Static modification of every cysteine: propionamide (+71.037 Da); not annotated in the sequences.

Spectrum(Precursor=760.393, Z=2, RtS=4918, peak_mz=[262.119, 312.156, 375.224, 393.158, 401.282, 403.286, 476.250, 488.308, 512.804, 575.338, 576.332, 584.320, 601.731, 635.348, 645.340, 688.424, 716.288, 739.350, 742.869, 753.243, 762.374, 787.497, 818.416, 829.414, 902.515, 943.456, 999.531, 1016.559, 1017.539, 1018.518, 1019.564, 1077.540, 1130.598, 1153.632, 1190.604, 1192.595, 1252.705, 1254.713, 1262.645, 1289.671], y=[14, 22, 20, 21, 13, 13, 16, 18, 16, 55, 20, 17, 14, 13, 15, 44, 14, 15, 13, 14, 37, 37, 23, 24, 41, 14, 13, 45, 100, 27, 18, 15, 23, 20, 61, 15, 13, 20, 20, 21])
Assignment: ETVCNDVLSLLDK
P(correct): 99%
Next best: -
Chemical formula: C64H110N16O24S; Theoretical neutral mass: 1518.7600 Da; Cleavages seen: 9 of 12; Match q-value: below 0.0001; Protein match: 14-3-3 protein eta (YWHAH, Q04917); Protein's organism: Homo sapiens; Residues the ladder does not order: E1-T2, L11-K13
Fragment annotation:
375.224 y3
488.308 y4
575.338 y5
688.424 y6
787.497 y7
902.515 y8
1016.559 y9
1190.604 y10
1289.671 y11
645.340 y11(2+)
999.531 y9-NH3
312.156 b3-H2O

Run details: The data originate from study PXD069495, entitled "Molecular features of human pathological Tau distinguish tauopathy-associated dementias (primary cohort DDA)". Sample organism: Homo sapiens. Conditions of this sample: material: cerebral cortex; clinical group: chronic traumatic encephalopathy; extract: sarkosyl-insoluble fraction. The protease used was trypsin. Analysis was carried out on timsTOF Pro.